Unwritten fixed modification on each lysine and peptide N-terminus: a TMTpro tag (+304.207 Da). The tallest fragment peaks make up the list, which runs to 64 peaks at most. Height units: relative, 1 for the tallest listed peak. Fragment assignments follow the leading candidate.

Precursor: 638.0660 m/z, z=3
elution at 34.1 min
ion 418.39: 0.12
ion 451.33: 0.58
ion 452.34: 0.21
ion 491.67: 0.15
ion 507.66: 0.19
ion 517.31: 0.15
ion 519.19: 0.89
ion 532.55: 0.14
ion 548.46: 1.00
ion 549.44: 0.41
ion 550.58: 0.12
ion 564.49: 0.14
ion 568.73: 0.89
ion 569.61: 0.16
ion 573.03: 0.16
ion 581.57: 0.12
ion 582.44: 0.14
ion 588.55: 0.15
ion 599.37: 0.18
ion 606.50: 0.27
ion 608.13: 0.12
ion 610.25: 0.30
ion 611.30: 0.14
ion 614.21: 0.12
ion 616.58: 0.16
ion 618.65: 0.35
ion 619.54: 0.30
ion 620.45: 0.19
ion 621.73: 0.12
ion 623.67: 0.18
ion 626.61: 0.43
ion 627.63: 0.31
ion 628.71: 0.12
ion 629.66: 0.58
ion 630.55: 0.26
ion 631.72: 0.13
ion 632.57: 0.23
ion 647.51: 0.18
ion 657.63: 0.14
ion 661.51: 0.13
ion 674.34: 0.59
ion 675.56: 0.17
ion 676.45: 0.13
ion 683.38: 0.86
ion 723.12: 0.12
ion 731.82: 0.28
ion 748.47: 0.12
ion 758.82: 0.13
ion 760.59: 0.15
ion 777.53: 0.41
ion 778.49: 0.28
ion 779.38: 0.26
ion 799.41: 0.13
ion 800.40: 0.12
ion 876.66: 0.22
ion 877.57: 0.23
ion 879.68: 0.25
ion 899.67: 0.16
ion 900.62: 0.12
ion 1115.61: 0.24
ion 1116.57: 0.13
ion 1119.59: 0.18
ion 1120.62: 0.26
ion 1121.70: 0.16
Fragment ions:
ion	m/z
y1	451.33
y2	548.46
y4	777.53
y5	876.66
y6(2+)	507.66
b1	418.39
b6	899.67
b7(2+)	519.19
b8(2+)	568.73
b10(2+)	683.38
b11(2+)	731.82
y1 13C	452.34
y2 13C	549.44
Assignment: LPALTVHVTQPK, very high
Mods: only the fixed ones
Calculated mass: 1911.1803 Da
Precursor mass error: -2.1 ppm
Intensity explained: 38%
Backbone bonds with an ion: 6 of 11
Protein: Prosaposin (PSAP, P07602)
Taxon: Homo sapiens
Residues whose order the peaks leave open: P2-V6, T9-Q10

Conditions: The biological source of the sample is Homo sapiens. The sample: strain: HEK293T; material: cultured cells; extract: AHA-labelled newly synthesized proteins, streptavidin enrichment. Proteolysis: trypsin. These are CID spectra acquired on Orbitrap Fusion Lumos. Fragment tolerance: 0.5 m/z.